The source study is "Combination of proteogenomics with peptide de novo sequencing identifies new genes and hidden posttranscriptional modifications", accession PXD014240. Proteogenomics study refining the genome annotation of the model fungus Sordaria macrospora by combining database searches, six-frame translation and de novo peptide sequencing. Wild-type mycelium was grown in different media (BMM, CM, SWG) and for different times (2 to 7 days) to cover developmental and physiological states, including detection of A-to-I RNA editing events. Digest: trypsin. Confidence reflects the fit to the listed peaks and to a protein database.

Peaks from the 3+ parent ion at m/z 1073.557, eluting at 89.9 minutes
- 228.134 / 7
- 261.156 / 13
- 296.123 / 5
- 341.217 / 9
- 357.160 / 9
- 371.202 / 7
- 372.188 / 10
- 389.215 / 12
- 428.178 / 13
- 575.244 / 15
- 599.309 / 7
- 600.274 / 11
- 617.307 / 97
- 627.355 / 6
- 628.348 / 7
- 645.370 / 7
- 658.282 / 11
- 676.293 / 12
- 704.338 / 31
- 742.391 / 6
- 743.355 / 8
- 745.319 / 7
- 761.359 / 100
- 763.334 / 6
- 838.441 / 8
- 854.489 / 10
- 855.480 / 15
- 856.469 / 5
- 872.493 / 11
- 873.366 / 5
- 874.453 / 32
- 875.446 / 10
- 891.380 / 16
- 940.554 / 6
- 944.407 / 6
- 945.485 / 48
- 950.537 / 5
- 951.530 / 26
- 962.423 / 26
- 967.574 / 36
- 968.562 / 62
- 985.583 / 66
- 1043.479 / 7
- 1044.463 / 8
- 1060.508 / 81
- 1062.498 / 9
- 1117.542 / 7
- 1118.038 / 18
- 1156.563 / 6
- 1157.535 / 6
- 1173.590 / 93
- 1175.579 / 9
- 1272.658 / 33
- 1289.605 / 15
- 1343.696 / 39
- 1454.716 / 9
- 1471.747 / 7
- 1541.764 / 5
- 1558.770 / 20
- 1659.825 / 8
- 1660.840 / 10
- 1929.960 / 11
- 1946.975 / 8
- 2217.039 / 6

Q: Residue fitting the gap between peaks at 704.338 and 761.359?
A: The difference is 57.021, which corresponds to glycine (G), residue mass 57.021.

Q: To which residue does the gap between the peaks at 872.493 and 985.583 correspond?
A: The spacing comes out at 113.090. That corresponds to leucine or isoleucine (L/I), residue mass 113.084.

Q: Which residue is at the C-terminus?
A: Lysine [K].

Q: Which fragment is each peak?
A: {"y2": 261.16, "y3": 389.22, "y5": 617.31, "y6": 704.34, "y7": 761.36, "y8": 874.45, "y9": 945.49, "y10": 1060.51, "y11": 1173.59, "y12": 1272.66, "y13": 1343.70, "y14": 1471.75, "y15": 1558.77, "y16": 1659.83, "y21 2+": 1117.54, "b5": 645.37, "b7": 872.49, "b8": 985.58, "b14": 1660.84, "b17": 1946.98, "y3-NH3": 372.19, "y5-NH3": 600.27, "y7-H2O": 743.36, "y10-NH3": 1043.48, "y11-NH3": 1156.56, "y14-NH3": 1454.72, "y15-NH3": 1541.76, "y21-NH3": 2217.04, "b5-H2O": 627.36, "b5-NH3": 628.35, "b6-NH3": 742.39, "b6-H2O 2+": 371.20, "b7-H2O": 854.49, "b7-NH3": 855.48, "b8-H2O": 967.57, "b8-NH3": 968.56, "b17-NH3": 1929.96, "internal IN": 228.13, "internal INL": 341.22, "internal PMQ": 357.16, "internal PSEN": 428.18, "internal PSENF": 575.24, "internal PSENFT": 676.29}

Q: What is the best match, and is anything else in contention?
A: {"QKQFINLIPSENFTSQAVLDALGSPMQNK": "99%"}

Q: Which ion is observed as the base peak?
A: The ion observed at m/z 761.359 is y7. It represents the last 7 residues (GSPMQNK), charge 1+.

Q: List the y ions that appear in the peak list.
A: y2, y3, y5, y6, y7, y8, y9, y10, y11, y12, y13, y14, y15, y16 and y21.

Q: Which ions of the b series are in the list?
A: b5, b7, b8, b14 and b17.

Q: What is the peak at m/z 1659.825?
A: The m/z 1659.825 peak is y16, meaning the last 16 residues (TSQAVLDALGSPMQNK), charge 1+.